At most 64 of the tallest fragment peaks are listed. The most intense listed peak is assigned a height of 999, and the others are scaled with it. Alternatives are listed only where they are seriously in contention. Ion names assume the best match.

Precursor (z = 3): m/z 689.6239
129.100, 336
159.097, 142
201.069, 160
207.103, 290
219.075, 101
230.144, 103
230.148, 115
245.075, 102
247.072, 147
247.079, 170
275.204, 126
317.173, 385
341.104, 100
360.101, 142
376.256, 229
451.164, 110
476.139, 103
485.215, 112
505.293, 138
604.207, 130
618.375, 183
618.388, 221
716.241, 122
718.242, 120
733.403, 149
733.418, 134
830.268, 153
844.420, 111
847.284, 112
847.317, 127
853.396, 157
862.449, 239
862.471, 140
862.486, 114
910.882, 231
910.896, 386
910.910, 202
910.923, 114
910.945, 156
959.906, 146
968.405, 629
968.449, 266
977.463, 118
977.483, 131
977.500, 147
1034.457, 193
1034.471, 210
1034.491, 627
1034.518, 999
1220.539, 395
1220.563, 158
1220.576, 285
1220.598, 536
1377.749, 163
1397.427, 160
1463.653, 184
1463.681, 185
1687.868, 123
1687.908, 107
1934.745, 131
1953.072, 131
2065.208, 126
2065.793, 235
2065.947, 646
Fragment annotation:
- 275.204: y2 +KK
- 376.256: y3 +T
- 505.293: y4 +E
- 618.388: y5 +L
- 733.403: y6 +D
- 862.449: y7 +E
- 977.483: y8 +D
- 1034.491: y9 +G
- 1220.576: y10 +W
- 1463.653: y12 +NE
- 853.396: y14^2 +NQ
- 910.896: y15^2 +D
- 968.405: y16^2 +D
- 247.072: b2 +MD
- 476.139: b4 +DN
- 604.207: b5 +Q
- 718.242: b6 +N
- 847.284: b7 +E
- 129.100: y1-18
- 844.420: y7-18
- 959.906: y16-17^2
- 830.268: b7-17
- 219.075: a2
- 360.101: DED internal
First choice: MDDNQNEWGDEDLETKK
Estimated confidence: 99%
Modified residues: none; Theoretical neutral mass: 2065.8535 Da; Share of listed intensity explained: 38%; Backbone bonds with an ion: 15 of 16; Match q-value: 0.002; Organism: Homo sapiens; Measured neutral mass: 2065.850 Da

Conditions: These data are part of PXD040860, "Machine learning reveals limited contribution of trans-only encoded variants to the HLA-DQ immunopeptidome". Sample: Homo sapiens. Digestion: none; peptides measured without protease treatment. Spectra from TripleTOF 5600.